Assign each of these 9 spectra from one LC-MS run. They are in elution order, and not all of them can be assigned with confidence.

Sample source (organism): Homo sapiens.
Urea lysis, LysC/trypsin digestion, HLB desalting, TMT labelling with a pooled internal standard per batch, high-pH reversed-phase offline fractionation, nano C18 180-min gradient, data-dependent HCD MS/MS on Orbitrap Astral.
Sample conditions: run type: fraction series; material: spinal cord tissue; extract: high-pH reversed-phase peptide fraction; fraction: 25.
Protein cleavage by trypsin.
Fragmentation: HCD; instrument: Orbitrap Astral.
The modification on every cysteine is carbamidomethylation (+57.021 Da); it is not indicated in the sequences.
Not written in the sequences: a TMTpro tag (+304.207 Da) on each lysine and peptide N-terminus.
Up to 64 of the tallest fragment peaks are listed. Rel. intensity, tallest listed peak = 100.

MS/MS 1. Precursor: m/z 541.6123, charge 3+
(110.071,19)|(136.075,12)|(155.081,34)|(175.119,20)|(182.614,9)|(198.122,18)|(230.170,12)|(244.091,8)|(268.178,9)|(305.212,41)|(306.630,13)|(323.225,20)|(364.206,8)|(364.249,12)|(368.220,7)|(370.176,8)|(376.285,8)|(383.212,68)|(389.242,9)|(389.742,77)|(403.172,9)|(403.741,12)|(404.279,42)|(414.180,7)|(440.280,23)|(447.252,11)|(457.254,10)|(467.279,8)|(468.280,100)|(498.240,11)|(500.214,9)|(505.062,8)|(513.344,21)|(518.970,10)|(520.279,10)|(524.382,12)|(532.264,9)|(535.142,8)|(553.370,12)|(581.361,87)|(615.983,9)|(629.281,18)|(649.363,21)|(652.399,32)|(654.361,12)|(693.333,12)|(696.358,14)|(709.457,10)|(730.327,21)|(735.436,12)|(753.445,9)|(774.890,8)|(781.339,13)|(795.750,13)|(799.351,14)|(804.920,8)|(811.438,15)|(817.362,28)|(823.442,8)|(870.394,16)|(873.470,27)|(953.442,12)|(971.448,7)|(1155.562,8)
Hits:
1. YLATAS(-h2o)TMDHAR (prob. 70%)
2. YLAT(-h2o)ASTMDHAR (prob. 15%)
Positional isomers that this scan does not fully resolve.
Source protein: Myelin basic protein (MBP, P02686); Measured neutral mass: 1621.815 Da
Peak annotations for the leading candidate: 175.12: y(1)+, 383.21: y(3)+, 498.24: y(4)+, 629.28: y(5)+, 730.33: y(6)+, 799.35: y(7)+, 870.39: y(8)+, 1155.56: y(11)+, 468.28: b(1)+, 581.36: b(2)+, 652.40: b(3)+, 753.45: b(4)+, 306.63: y(5)-NH3++, 781.34: y(7)-H2O+, 735.44: b(4)-H2O+, 440.28: a(1)+, 553.37: a(2)+, 110.07: immonium H, 136.08: immonium Y, 305.21: cleaved tag

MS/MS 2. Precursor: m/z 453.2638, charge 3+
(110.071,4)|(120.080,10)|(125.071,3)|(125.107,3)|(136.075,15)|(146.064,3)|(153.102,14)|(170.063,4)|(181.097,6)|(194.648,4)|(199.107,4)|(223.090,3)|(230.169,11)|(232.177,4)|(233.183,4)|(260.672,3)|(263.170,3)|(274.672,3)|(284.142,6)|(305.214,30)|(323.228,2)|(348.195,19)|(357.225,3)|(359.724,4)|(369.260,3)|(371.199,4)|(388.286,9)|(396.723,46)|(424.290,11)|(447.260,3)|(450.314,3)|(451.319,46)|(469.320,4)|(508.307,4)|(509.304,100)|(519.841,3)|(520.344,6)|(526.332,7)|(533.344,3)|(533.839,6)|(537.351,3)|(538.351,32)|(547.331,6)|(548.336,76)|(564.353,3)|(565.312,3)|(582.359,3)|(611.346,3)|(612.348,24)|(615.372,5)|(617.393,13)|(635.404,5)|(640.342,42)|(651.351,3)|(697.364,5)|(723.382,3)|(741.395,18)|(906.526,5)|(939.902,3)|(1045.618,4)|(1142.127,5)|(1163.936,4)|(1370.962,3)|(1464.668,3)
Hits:
1. FGMTPS(-h2o)K (prob. 40%)
2. FGMT(-h2o)PSK (prob. 30%)
Positional isomers that this scan does not fully resolve.
Measured neutral mass: 1356.770 Da
Peak annotations for the leading candidate: 451.32: y(1)+, 520.34: y(2)+, 260.67: y(2)++, 617.39: y(3)+, 359.72: y(4)++, 509.30: b(2)+, 640.34: b(3)+, 741.40: b(4)+, 723.38: b(4)-H2O+, 424.29: a(1)+, 612.35: a(3)+, 447.26: p-H2O+++, 181.10: internal TP-H2O, 199.11: internal TP, 120.08: immonium F, 305.21: cleaved tag

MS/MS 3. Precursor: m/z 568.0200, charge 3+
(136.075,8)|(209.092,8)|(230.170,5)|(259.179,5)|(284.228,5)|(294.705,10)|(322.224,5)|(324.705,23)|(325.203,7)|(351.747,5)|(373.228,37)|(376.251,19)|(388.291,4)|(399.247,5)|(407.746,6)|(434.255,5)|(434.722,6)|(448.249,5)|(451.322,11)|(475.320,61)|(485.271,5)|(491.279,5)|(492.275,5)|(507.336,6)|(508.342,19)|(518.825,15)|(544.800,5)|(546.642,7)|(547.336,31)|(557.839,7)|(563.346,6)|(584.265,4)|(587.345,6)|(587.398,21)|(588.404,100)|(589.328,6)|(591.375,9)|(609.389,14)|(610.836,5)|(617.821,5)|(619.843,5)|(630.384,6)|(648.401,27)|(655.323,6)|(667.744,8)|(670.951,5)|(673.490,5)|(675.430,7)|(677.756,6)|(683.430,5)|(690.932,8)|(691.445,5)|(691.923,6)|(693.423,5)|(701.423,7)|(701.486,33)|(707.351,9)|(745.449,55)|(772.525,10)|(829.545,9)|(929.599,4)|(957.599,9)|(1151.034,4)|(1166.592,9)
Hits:
1. AVLIAGQPGT(-h2o)GK (prob. 60%)
Measured neutral mass: 1701.038 Da
Peak annotations: 451.32: y(1)+, 508.34: y(2)+, 591.38: y(3)+, 648.40: y(4)+, 324.71: y(4)++, 745.45: y(5)+, 373.23: y(5)++, 557.84: y(9)++, 376.25: b(1)+, 475.32: b(2)+, 588.40: b(3)+, 701.49: b(4)+, 772.53: b(5)+, 829.55: b(6)+, 957.60: b(7)+, 630.38: y(4)-H2O+, 492.28: y(8)-H2O++, 673.49: a(4)+

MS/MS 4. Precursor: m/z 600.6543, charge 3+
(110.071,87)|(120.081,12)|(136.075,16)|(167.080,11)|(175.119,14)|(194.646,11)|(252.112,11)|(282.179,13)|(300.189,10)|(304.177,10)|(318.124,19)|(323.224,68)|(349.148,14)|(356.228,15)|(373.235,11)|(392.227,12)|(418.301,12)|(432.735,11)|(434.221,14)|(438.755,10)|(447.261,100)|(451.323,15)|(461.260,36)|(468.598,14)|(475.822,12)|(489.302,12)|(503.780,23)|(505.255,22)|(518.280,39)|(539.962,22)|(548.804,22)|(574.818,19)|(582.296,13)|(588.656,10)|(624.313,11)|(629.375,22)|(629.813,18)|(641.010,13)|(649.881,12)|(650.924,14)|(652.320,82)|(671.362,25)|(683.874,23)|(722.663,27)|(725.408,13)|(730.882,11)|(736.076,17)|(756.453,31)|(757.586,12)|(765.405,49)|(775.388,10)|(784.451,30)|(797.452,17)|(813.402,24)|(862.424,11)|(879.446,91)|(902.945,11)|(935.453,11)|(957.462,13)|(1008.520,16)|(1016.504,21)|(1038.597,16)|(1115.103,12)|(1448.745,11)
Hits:
1. Q(-nh3)APSLHNLFAVCR (prob. 70%)
Measured neutral mass: 1798.941 Da
Peak annotations: 175.12: y(1)+, 434.22: y(3)+, 505.26: y(4)+, 652.32: y(5)+, 765.41: y(6)+, 879.45: y(7)+, 1016.50: y(8)+, 671.36: b(4)+, 784.45: b(5)+, 461.26: b(6)++, 518.28: b(7)++, 574.82: b(8)++, 683.87: b(10)++, 318.12: y(2)-NH3+, 862.42: y(7)-NH3+, 756.45: a(5)+, 110.07: immonium H, 120.08: immonium F

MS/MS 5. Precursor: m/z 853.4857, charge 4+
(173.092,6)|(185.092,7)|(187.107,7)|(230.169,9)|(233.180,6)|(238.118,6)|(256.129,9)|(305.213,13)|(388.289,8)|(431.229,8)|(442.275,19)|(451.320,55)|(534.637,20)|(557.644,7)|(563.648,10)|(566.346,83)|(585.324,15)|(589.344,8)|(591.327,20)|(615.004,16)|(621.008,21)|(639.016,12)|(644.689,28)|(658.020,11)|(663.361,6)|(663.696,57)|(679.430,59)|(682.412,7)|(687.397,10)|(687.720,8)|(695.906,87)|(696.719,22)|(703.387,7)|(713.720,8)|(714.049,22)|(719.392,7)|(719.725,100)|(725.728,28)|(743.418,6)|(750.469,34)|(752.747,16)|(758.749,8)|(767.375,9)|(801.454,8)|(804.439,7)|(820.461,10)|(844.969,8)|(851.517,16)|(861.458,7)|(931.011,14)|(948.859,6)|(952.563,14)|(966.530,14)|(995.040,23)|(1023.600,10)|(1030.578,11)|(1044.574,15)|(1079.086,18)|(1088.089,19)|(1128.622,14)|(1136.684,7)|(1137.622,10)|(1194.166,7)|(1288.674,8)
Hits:
1. HFNTGPKPNSTAAGVSVIATTALDK with an M+1 precursor (prob. 99%)
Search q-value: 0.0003; Source protein: Serine/threonine-protein kinase DCLK1 (DCLK1, O15075); Measured neutral mass: 3409.914 Da (M+1 peak); Order not shown by the fragments: P6-K7, P8-N9, T11-A12
Peak annotations: 451.32: y(1)+, 566.35: y(2)+, 679.43: y(3)+, 750.47: y(4)+, 851.52: y(5)+, 952.56: y(6)+, 1023.60: y(7)+, 1136.68: y(8)+, 442.28: b(1)+, 589.34: b(2)+, 703.39: b(3)+, 804.44: b(4)+, 861.46: b(5)+, 431.23: b(5)++, 695.91: b(7)++, 801.45: b(9)++, 534.64: b(9)+++, 844.97: b(10)++, 563.65: b(10)+++, 931.01: b(12)++, 621.01: b(12)+++, 966.53: b(13)++, 644.69: b(13)+++, 995.04: b(14)++, 663.70: b(14)+++, 1044.57: b(15)++, 696.72: b(15)+++, 1088.09: b(16)++, 725.73: b(16)+++, 1137.62: b(17)++, 758.75: b(17)+++, 1194.17: b(18)++, 948.86: b(23)+++, 687.40: b(7)-NH3++, 1079.09: b(16)-H2O++, 1128.62: b(17)-H2O++, 173.09: internal TA, 187.11: internal VS, 238.12: internal TGP-H2O, 256.13: internal TGP, 305.21: cleaved tag

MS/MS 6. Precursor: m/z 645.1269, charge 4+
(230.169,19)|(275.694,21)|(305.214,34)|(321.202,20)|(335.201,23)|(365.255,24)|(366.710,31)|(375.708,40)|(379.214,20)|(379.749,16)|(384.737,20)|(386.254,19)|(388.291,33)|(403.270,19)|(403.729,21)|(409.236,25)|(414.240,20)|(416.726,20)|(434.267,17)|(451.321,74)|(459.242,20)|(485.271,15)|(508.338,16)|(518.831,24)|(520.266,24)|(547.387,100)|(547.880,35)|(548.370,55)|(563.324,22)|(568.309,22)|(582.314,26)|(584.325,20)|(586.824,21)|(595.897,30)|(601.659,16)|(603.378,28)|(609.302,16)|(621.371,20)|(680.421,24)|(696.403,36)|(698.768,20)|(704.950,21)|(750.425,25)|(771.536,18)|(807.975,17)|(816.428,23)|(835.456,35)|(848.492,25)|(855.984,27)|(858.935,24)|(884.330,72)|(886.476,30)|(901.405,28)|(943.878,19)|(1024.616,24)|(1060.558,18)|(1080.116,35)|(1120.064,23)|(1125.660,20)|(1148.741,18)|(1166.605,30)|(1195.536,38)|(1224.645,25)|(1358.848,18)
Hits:
1. LGQM(ox)IVDYENPLKK with an M+1 precursor (prob. 99%)
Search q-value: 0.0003; Source protein: Nck-associated protein 1 (NCKAP1, Q9Y2A7); Measured neutral mass: 2576.478 Da (M+1 peak); Order not shown by the fragments: G2-Q3, I5-V6, D7-E9, P11-K13
Peak annotations: 451.32: y(1)+, 547.39: y(4)++, 365.26: y(4)+++, 403.27: y(5)+++, 807.98: y(8)++, 1080.12: y(13)++, 603.38: b(3)+, 750.43: b(4)+, 595.90: y(5)-NH3++, 848.49: y(9)-H2O++, 1060.56: b(7)-NH3+, 305.21: cleaved tag

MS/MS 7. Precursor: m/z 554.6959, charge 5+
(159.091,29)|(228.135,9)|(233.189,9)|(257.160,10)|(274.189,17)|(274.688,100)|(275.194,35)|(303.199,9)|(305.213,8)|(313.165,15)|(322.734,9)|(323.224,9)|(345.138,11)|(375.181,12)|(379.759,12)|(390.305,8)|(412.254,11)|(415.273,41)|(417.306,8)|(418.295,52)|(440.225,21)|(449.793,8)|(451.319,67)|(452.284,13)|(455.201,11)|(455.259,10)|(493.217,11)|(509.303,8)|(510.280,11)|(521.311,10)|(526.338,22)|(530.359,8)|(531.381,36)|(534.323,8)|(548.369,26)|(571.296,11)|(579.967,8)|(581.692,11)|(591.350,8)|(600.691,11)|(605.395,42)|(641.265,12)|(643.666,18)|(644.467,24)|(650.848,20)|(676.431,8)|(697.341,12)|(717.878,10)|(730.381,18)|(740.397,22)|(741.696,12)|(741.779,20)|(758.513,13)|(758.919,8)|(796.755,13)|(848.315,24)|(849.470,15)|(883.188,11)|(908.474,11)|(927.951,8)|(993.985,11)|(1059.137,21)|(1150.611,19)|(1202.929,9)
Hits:
1. ILLNACCPGWVRTDMAGPK with an M+2 precursor (prob. 75%)
2. ILLN(deam)ACCPGWVRTDMAGPK with an M+1 precursor (prob. 10%)
A deamidated peptide is hard to tell from a heavier isotope of the unmodified one.
Source protein: Carbonyl reductase [NADPH] 1 (CBR1, P16152); Measured neutral mass: 2768.443 Da (M+2 peak)
Peak annotations for the leading candidate: 451.32: y(1)+, 548.37: y(2)+, 274.69: y(2)++, 605.40: y(3)+, 303.20: y(3)++, 676.43: y(4)+, 418.30: b(1)+, 531.38: b(2)+, 644.47: b(3)+, 758.51: b(4)+, 530.36: y(2)-H2O+, 390.31: a(1)+, 412.25: internal LLNA, 440.23: internal PGWV, 159.09: immonium W, 305.21: cleaved tag

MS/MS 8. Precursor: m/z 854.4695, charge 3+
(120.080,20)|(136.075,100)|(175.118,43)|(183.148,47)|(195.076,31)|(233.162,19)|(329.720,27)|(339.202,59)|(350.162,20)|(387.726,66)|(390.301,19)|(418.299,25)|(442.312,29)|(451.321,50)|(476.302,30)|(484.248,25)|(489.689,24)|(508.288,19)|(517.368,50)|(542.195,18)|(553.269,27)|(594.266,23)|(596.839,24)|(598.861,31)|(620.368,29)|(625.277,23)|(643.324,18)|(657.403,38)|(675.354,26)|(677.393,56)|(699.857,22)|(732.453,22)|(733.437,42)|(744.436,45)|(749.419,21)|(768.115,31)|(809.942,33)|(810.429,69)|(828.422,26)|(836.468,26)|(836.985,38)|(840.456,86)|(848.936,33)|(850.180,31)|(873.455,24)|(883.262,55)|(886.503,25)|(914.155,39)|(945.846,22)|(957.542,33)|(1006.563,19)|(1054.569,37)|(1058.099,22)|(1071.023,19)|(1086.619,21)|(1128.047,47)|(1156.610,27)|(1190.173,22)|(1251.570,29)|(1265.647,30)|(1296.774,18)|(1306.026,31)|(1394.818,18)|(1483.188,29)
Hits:
1. LVCPAAYGEPLQAAASALGAAVR with an M+1 precursor (prob. 90%)
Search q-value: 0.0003; Source protein: 40-kDa huntingtin-associated protein (F8A1, P23610); Measured neutral mass: 2560.387 Da (M+1 peak); Order not shown by the fragments: P4-E9, P10-Q12, A17-V22
Peak annotations: 175.12: y(1)+, 657.40: y(7)+, 744.44: y(8)+, 886.50: y(10)+, 957.54: y(11)+, 418.30: b(1)+, 517.37: b(2)+, 677.39: b(3)+, 1265.65: b(9)+, 390.30: a(1)+, 339.20: internal PLQ, 136.08: immonium Y

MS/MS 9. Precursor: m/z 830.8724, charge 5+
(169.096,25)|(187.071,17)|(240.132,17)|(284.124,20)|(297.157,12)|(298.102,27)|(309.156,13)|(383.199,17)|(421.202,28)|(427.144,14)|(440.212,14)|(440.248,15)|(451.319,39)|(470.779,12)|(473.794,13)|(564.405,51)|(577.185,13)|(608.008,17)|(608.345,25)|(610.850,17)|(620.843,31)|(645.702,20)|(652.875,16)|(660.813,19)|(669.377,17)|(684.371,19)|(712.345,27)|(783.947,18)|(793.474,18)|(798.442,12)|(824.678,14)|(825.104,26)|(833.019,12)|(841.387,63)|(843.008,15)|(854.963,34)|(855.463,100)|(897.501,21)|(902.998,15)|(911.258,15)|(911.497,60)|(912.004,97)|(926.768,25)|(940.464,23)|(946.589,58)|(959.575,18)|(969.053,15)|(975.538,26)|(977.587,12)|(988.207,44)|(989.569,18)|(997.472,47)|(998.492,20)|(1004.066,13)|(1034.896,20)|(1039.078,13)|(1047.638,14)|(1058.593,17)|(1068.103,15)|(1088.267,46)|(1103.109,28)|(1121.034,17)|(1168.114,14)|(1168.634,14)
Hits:
1. LLLADEN(deam)GHVGGLNLLAAGAMAGVPAASLVTPADVIK with an M+2 precursor (prob. 65%)
Measured neutral mass: 4149.326 Da (M+2 peak)
Peak annotations: 451.32: y(1)+, 564.41: y(2)+, 946.59: y(6)+, 473.79: y(6)++, 1047.64: y(7)+, 793.47: y(13)++, 843.01: y(14)++, 959.58: b(6)+, 684.37: b(10)++, 854.96: b(14)++, 911.50: b(15)++, 1039.08: b(18)++, 1103.11: b(20)++, 1168.63: b(21)++, 903.00: b(15)-NH3++, 1058.59: b(19)-H2O++, 240.13: internal PAA, 284.12: internal PAD, 440.25: internal PAASL, 855.46: b(14)++ M+1, 912.00: b(15)++ M+1